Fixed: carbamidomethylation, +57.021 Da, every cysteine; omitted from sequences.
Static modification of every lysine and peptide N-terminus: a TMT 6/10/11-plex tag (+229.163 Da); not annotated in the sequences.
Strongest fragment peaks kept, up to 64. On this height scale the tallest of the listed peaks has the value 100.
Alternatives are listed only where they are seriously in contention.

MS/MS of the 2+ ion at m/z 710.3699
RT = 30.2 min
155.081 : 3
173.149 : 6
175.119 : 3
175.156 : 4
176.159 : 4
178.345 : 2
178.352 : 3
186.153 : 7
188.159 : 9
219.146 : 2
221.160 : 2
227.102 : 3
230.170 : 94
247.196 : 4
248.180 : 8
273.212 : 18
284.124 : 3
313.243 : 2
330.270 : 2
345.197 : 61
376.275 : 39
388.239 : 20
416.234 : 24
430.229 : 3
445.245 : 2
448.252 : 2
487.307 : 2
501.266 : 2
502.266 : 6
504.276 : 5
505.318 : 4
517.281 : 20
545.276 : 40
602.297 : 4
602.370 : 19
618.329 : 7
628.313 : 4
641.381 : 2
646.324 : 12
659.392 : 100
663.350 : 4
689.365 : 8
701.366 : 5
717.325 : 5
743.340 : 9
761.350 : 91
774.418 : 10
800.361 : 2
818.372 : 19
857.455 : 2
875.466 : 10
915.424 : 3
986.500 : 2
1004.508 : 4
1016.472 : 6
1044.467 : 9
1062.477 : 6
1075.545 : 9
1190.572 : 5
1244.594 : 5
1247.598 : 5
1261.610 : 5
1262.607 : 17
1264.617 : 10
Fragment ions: y1 +K (376.275) | y2 +E (505.318) | y3 +P (602.370) | y4 +G (659.392) | y5 +D (774.418) | y6 +T (875.466) | y7 +E (1004.508) | y8 +A (1075.545) | b1 +D (345.197) | b2 +A (416.234) | b3 +E (545.276) | b4 +T (646.324) | b5 +D (761.350) | b6 +G (818.372) | b7 +P (915.424) | b8 +E (1044.467) | y2-18 (487.307) | y4-18 (641.381) | y6-18 (857.455) | y7-18 (986.500) | b4-18 (628.313) | b5-18 (743.340) | b6-18 (800.361) | a2 (388.239) | a3 (517.281) | a4 (618.329) | a8 (1016.472) | prec-18^2 (701.366) | int GP (155.081) | int PE (227.102) | int GPE (284.124) | whole tag (230.170)
Best match: DAETDGPEK (prob. 0.99)
Modifications: only the fixed ones | Formula: C54[13C]8H100N12[15N]2O23 | Theoretical neutral mass: 1418.7295 Da | Bonds covered: 8 of 8 | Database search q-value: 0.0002 | Residues whose order the peaks leave open: none

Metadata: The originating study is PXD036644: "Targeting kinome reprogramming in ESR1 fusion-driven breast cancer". The study's record names Homo sapiens and Mus musculus. Sample conditions: material: patient-derived xenograft tumor; clinical group: ER-positive breast cancer; fraction: 04. Proteolysis was carried out with trypsin. The fragmentation method was HCD, and the measurements were made on LTQ Orbitrap.